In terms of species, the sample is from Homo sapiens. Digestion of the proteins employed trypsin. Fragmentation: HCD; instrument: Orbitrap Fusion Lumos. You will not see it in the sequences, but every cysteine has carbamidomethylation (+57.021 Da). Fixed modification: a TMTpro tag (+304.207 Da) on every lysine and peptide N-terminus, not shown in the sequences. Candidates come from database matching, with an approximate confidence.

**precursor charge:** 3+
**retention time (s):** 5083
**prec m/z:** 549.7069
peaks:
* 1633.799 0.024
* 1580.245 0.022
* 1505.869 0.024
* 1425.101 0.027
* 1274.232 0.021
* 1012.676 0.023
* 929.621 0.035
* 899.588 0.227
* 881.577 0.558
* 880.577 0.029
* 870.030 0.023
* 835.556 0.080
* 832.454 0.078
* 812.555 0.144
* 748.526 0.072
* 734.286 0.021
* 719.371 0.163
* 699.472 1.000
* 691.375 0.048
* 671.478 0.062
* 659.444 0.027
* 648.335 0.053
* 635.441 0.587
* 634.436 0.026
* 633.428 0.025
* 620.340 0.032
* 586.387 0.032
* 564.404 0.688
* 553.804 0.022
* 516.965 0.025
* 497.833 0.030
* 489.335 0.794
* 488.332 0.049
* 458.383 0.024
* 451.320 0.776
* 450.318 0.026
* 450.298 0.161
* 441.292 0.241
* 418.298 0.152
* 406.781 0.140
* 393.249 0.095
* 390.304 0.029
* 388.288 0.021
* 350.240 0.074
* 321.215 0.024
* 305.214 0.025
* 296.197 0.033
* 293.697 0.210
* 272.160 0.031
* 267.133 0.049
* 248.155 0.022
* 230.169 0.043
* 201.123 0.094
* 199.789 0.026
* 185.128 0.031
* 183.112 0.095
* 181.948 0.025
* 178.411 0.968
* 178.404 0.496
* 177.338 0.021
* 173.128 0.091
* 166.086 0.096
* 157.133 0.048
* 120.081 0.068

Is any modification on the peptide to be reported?
No, none to report.

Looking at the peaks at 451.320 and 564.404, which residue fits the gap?
It works out to 113.084, which fits leucine or isoleucine (L/I) (residue mass 113.084).

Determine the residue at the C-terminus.
That is lysine (K).

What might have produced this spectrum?
#1 LAPLISIALK: near certain, 99%

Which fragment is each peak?
y(1) = 451.320 | y(2) = 564.404 | y(3) = 635.441 | y(4) = 748.526 | y(5) = 835.556 | b(1) = 418.298 | b(2) = 489.335 | b(3) = 586.387 | b(4) = 699.472 | b(5) = 812.555 | b(6) = 899.588 | b(7) = 1012.676 | b(6)-H2O = 881.577 | a(1) = 390.304 | a(4) = 671.478 | int. IA-CO = 157.133 | int. IS-CO = 173.128 | int. IS-H2O = 183.112 | int. IA = 185.128 | int. IS = 201.123 | int. SIA = 272.160 | cleaved tag = 305.214

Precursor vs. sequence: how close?
Compared with the calculated m/z (549.7070), the error amounts to -0.2 ppm.

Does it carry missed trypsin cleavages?
Count: 0.